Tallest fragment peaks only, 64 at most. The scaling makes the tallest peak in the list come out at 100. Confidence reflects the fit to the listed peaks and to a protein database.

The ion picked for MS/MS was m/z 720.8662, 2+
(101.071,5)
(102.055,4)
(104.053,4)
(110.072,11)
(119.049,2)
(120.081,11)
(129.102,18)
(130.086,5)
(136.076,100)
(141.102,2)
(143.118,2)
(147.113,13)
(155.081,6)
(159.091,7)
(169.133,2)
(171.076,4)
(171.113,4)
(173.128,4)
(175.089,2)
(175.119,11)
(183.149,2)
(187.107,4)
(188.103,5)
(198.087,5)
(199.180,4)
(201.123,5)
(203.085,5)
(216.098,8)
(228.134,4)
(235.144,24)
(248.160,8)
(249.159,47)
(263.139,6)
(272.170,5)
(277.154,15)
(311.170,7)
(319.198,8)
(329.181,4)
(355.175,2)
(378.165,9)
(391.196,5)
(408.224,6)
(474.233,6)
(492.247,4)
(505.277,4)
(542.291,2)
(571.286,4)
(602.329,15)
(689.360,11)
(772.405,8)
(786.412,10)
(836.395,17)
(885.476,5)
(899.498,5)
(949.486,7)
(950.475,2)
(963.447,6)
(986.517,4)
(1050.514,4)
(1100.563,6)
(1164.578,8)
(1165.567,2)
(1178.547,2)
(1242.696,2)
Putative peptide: YLNTIM(+15.99)SPWATK
Certainty: firm, 99%
Close rivals: none
Modified residues: oxidation on M6; Molecular formula: C66H101N15O19S; Theoretical neutral mass: 1439.7119 Da; Share of listed intensity explained: 63%; Cleavages seen: 10 of 11; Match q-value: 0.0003
Labelled peaks: 147.113 -> y1+, 248.160 -> y2+, 319.198 -> y3+, 505.277 -> y4+, 602.329 -> y5+, 689.360 -> y6+, 836.395 -> y7+, 949.486 -> y8+, 1164.578 -> y10+, 277.154 -> b2+, 391.196 -> b3+, 492.247 -> b4+, 129.102 -> y1-H2O+, 130.086 -> y1-NH3+, 885.476 -> y8-CH4SO+, 474.233 -> b4-H2O+, 249.159 -> a2+, 188.103 -> internal-NT-CO, 198.087 -> internal-NT-H2O, 216.098 -> internal-NT, 228.134 -> internal-LN, 311.170 -> internal-LNT-H2O, 329.181 -> internal-LNT, 355.175 -> internal-PWA, 104.053 -> imm M, 136.076 -> imm Y, 159.091 -> imm W

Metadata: The proteins underwent trypsin digestion. MS/MS acquired on Q Exactive.